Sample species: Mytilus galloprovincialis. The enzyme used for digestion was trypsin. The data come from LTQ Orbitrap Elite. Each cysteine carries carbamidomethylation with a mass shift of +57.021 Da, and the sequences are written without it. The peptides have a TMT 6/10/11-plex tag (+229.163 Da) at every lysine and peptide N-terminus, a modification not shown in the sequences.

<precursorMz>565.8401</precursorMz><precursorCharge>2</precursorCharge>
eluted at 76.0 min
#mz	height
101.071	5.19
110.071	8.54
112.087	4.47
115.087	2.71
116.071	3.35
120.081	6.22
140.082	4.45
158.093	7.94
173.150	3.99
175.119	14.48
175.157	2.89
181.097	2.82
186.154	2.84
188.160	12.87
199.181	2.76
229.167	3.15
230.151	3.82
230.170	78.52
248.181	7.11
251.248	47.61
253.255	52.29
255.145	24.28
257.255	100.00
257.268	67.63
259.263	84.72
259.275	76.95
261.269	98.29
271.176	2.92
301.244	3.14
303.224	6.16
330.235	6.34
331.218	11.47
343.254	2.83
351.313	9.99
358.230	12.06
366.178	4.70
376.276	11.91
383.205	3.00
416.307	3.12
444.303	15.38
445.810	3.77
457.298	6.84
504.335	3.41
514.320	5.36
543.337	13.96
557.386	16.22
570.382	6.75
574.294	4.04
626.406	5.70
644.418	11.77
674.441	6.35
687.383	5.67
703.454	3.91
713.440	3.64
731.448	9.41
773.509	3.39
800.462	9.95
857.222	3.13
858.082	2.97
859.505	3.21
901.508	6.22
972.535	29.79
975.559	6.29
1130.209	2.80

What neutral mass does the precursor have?
(m/z − 1.00728) × 2 = 1129.666 Da.

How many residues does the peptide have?
The peptide has 8 residues.

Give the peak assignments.
immonium Q at 101.071, immonium R-NH3 at 112.087, y1-NH3 at 158.093, y1 at 175.119, cleaved tag at 230.170, y2-NH3 at 255.145, a1 at 303.224, b1 at 331.218, y3-NH3 at 383.205, a2 at 416.307, b2 at 444.303, b3 at 557.386, y5 at 574.294, b4-H2O at 626.406, b4 at 644.418, y6 at 687.383, a5 at 703.454, b5-H2O at 713.440, b5 at 731.448, y7 at 800.462, b6 at 859.505

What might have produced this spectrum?
TLLSSQPR
How sure: 99%

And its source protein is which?
C-type lectin domain-containing protein (MGAL_10B087452, A0A8B6FUF3), residues 301 to 308.